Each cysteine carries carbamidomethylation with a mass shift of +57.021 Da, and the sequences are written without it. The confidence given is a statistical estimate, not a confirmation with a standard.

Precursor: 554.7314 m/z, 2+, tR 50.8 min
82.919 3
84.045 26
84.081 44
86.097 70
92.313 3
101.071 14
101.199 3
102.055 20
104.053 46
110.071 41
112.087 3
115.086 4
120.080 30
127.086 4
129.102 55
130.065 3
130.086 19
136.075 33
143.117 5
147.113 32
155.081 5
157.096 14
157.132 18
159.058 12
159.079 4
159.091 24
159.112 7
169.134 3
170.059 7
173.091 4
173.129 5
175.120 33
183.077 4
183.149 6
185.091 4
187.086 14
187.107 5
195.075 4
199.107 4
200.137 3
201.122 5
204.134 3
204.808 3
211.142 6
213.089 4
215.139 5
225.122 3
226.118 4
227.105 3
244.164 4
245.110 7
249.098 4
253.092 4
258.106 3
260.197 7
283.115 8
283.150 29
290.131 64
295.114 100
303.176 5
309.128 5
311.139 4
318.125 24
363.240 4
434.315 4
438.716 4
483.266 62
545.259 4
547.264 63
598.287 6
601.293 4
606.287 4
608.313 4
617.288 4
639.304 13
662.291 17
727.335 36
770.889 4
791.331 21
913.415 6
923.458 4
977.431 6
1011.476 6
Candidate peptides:
1. MWEDPM[Oxidation]GAR (confidence 99%)
Modified residues: oxidation on M6
Formula: C46H69N13O15S2
Calculated mass: 1107.4478 Da
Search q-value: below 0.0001
Protein: A-kinase anchor protein 8-like (Akap8l, Q9R0L7)
Protein's organism: Mus musculus
Measured neutral mass: 1107.448 Da
Ion assignments:
y1 175.120
y3 303.176
y5 547.264
y6 662.291
y7 791.331
b2 318.125
y5-CH4SO 483.266
y7-CH4SO 727.335
y8-CH4SO 913.415
a2 290.131
immonium E-H2O 84.045
immonium E 102.055
immonium M 104.053
immonium R-NH3 112.087
immonium W 159.091

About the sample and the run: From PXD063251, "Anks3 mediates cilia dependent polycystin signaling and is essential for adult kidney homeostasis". Species of origin: Mus musculus. The sample: strain: Pkd1 flox/flox; Pax8rtTA; TetOCre; material: primary kidney cell culture; extract: anti-Anks3 immunoprecipitate, 75 kDa gel band. Protein digestion was performed with trypsin. Acquisition instrument: Q Exactive Plus.